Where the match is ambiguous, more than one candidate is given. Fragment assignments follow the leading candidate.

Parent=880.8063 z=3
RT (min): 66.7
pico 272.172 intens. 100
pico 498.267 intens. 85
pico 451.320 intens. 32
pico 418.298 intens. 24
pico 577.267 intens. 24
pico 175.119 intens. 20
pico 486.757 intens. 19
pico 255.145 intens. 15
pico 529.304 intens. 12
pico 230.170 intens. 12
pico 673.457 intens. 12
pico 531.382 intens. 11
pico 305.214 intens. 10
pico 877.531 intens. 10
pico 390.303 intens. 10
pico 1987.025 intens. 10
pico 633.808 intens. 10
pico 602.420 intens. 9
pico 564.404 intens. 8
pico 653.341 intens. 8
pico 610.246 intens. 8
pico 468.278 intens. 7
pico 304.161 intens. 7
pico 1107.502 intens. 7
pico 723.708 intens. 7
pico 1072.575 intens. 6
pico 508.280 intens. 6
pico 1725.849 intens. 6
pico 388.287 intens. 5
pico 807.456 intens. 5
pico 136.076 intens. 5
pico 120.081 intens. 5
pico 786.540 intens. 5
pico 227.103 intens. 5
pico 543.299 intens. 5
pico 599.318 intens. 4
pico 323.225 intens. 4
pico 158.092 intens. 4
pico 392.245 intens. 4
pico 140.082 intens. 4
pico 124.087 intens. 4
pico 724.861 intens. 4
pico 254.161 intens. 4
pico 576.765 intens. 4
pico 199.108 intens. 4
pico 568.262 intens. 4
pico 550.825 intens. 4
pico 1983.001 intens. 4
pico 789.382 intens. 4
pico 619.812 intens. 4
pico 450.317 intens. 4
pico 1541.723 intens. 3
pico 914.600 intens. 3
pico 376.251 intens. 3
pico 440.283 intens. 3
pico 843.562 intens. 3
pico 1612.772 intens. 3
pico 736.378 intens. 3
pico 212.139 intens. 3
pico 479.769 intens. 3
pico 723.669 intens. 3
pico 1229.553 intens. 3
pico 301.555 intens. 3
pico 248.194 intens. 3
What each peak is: [(175.12, "y1 +R"), (272.17, "y2 +P"), (498.27, "y4 +PE"), (1107.50, "y10"), (418.30, "b1 +(tmtpro)-L"), (531.38, "b2 +I"), (602.42, "b3 +A"), (673.46, "b4 +A"), (786.54, "b5 +L"), (843.56, "b6 +G"), (914.60, "b7 +A"), (158.09, "y1-17"), (254.16, "y2-18"), (255.15, "y2-17"), (390.30, "a1"), (199.11, "int(PE-28)"), (227.10, "int(PE)"), (610.25, "int(PPGEND)"), (136.08, "Imm-Y"), (305.21, "whole tag")]
Candidate sequences:
- (tmtpro)-LIAALGAYTAQRPPGENDPEPR, 99%
Mods: a TMTpro tag on the N-terminus | Formula: C110[13C]7H187N31[15N]2O36 | Intensity explained: 54% | Bond coverage: 11 of 21 | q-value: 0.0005 | Protein match: Receptor-type tyrosine-protein phosphatase N2 (Ptprn2, Q63475)

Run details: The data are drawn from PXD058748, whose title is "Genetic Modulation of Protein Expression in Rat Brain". The sample comes from Rattus norvegicus. Sample conditions: material: whole brain. The proteins were cleaved with trypsin. The instrument in this experiment was Orbitrap Fusion; ions were fragmented by HCD.